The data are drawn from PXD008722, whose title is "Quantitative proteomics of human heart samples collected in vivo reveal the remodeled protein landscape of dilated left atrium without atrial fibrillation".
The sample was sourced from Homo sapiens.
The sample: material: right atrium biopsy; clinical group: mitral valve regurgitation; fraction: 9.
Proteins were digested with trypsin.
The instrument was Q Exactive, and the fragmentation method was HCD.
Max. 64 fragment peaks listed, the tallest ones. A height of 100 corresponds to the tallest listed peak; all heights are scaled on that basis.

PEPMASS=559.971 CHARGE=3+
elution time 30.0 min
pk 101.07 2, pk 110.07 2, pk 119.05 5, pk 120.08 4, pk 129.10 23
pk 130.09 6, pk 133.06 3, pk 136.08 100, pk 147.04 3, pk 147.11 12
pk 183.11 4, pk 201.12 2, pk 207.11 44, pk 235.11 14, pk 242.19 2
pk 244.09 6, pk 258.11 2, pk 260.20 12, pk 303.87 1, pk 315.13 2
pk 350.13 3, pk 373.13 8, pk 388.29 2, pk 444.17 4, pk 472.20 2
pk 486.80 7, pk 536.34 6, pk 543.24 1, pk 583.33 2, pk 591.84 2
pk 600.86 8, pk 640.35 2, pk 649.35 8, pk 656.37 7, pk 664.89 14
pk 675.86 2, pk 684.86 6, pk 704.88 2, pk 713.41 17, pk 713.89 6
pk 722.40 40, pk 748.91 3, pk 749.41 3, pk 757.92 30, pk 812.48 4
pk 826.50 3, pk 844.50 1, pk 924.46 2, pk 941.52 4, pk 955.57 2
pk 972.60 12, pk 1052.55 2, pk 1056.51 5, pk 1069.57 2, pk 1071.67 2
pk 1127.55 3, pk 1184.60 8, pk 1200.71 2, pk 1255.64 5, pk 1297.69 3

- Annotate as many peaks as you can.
  136.08 immonium Y; 207.11 a(2); 722.40 y(12)^2; 757.92 y(13)^2; 129.10 y(1)-18; 713.41 internal PRSPFK; 664.89 y(11)^2; 235.11 b(2); 972.60 y(8); 260.20 y(2); 147.11 y(1); 373.13 internal DQE; 600.86 y(10)^2; 486.80 y(8)^2; 656.37 y(11)-17^2; 536.34 y(9)^2; 244.09 internal DQ; 130.09 y(1)-17; 713.89 y(12)-17^2; 444.17 internal ADQE; 120.08 immonium F; 749.41 y(13)-17^2; 350.13 b(3); 748.91 y(13)-18^2; 1071.67 y(9); 242.19 y(2)-18; 388.29 y(3); 1200.71 y(10); 315.13 internal ADQ; 258.11 internal QE; 472.20 internal DQEV; 101.07 immonium Q; 955.57 y(8)-17

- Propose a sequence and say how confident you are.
  YADQEVPRSPFKIK
Estimated confidence: 99%

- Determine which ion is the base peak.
  That's immonium Y at m/z 136.08, in other words the immonium ion of tyrosine.

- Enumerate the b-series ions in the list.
  b2 and b3.

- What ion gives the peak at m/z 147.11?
  The signal at m/z 147.11 corresponds to y(1), namely the last residue (K), charge 1+.

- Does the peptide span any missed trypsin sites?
  Missed cleavages: 2; C-terminal to R8 and K12.